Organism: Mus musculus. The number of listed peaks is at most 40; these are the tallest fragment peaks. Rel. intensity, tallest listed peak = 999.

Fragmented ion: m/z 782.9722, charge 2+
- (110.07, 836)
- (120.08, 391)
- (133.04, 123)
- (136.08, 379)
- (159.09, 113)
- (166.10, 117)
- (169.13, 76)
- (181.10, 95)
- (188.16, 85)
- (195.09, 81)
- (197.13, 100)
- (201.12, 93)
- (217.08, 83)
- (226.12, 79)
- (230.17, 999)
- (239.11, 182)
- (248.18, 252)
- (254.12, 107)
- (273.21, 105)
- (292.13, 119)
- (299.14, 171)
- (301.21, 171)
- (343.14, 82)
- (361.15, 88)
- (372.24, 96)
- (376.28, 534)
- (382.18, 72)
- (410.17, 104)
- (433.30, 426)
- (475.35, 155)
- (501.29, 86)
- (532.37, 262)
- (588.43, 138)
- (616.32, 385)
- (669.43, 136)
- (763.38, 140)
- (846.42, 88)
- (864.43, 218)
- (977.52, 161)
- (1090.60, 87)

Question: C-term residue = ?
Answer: Lysine (K)

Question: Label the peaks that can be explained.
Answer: 120.08: immonium F; 230.17: cleaved tag; 273.21: a1+; 301.21: b1+; 372.24: b2+; 376.28: y1+; 475.35: y2+; 501.29: b3+; 588.43: y3+; 616.32: b4+; 763.38: b5+; 846.42: b6-H2O+; 864.43: b6+; 977.52: b7+; 1090.60: b8+

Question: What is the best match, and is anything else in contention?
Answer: (tmt)-AAEN(deam)FTLLVK(tmt) 99%

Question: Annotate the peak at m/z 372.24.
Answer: m/z 372.24 is labelled b2+, which refers to the first 2 residues (AA), charge 1+.

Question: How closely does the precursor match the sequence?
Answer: The calculated m/z comes out at 782.9712, for an error of +1.3 ppm.

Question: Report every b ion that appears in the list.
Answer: b1, b2, b3, b4, b5, b6, b7 and b8.

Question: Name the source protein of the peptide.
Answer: P2X purinoceptor 4 (P2rx4, Q9JJX6), residues 181 to 190.